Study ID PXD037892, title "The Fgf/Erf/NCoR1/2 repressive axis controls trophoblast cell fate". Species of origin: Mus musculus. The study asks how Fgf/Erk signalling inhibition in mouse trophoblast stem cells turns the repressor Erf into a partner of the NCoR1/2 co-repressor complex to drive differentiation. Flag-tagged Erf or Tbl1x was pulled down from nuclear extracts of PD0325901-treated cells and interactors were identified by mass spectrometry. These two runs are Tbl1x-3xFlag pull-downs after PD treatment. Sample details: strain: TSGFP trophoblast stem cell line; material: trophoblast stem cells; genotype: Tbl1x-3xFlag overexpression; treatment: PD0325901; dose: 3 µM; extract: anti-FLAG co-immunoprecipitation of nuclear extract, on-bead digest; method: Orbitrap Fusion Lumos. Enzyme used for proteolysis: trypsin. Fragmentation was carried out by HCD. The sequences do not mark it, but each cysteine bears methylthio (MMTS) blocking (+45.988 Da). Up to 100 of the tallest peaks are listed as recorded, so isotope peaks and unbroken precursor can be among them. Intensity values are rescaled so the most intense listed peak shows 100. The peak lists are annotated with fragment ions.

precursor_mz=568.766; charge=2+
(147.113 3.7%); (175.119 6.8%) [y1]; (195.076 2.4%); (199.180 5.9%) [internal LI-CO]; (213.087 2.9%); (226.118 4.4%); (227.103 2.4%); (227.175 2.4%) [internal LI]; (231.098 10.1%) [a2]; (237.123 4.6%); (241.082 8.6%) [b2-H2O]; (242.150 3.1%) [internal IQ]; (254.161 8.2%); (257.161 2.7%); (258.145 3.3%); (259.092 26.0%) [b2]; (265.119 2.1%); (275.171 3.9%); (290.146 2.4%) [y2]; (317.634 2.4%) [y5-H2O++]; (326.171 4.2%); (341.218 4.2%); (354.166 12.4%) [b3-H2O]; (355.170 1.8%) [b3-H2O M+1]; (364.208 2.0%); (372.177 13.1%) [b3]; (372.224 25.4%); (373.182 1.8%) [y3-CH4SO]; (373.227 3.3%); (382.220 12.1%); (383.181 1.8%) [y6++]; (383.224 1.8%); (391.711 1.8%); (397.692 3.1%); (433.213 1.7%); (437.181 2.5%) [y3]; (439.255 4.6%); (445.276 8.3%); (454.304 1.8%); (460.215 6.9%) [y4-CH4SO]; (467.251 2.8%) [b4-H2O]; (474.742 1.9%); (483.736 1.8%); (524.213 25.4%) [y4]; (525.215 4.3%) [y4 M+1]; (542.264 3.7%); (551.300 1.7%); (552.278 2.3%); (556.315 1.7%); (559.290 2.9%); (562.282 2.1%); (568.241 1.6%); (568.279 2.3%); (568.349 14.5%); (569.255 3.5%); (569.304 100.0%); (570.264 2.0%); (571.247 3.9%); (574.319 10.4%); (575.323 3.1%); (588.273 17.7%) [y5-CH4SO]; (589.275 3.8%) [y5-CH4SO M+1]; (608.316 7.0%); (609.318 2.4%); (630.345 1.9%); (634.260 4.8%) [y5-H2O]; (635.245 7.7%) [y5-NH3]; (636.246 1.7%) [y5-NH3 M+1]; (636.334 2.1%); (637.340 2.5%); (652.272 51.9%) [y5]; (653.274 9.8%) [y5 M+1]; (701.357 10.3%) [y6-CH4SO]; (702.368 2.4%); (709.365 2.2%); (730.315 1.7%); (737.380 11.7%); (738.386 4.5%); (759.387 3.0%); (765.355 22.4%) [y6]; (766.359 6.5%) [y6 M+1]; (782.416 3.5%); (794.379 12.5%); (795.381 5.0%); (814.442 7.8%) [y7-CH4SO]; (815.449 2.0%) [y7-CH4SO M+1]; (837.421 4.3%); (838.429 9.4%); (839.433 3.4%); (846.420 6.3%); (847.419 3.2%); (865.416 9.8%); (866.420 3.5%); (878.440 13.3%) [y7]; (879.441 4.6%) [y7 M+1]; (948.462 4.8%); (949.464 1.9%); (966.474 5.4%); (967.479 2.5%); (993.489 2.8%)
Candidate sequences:
  EELIQSM(ox)DR (0.99)
Modifications: oxidation on M7 | Formula: C45H77N13O19S | Monoisotopic mass: 1135.5179 Da | Matched intensity: 44% | Cleavages seen: 7 of 8 | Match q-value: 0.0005 | From protein: Nuclear receptor corepressor 1 (Ncor1, Q60974) | Organism: Mus musculus
Apparently also in the isolation window: RPQPEEGATYEGIQK, charge 3, m/z 568.28; its peaks: y1 = 147.113, b2 = 254.161, y2 = 275.171, b3 = 382.220, y4 = 445.276, y5 = 574.319, b5 = 608.316, y6 = 737.380, b7 = 794.379, y7 = 838.429, b8 = 865.416